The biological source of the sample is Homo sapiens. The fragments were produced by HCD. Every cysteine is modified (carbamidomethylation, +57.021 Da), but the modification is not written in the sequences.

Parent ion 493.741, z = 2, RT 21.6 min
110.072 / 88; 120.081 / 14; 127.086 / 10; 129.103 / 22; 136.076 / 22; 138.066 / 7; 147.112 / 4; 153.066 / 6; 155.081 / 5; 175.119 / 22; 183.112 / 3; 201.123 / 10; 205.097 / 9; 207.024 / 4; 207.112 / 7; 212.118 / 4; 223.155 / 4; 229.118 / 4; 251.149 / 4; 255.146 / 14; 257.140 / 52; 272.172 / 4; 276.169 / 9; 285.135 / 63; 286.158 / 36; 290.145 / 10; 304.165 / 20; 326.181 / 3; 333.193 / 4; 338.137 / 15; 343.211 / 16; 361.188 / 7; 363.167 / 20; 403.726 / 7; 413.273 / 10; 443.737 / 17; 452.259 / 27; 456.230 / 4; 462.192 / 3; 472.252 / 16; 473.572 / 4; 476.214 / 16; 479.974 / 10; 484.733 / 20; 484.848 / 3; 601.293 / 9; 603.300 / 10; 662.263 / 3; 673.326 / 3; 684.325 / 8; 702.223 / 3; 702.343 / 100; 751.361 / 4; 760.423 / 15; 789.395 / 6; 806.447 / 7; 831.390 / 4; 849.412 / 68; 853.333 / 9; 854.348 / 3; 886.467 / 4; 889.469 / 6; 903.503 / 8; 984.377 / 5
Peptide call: HFTEEAPR
Chance of being right: 0.99
Formula: C43H63N13O14
Calculated mass: 985.4617 Da
Matched intensity: 53%
Observed mass: 985.467 Da
Peak labels:
110.072 immonium H
120.081 immonium F
175.119 y1
255.146 y2-NH3
257.140 a2
272.172 y2
285.135 b2
326.181 y3-NH3
343.211 y3
472.252 y4
484.733 precursor-H2O²⁺
601.293 y5
684.325 y6-H2O
702.343 y6
849.412 y7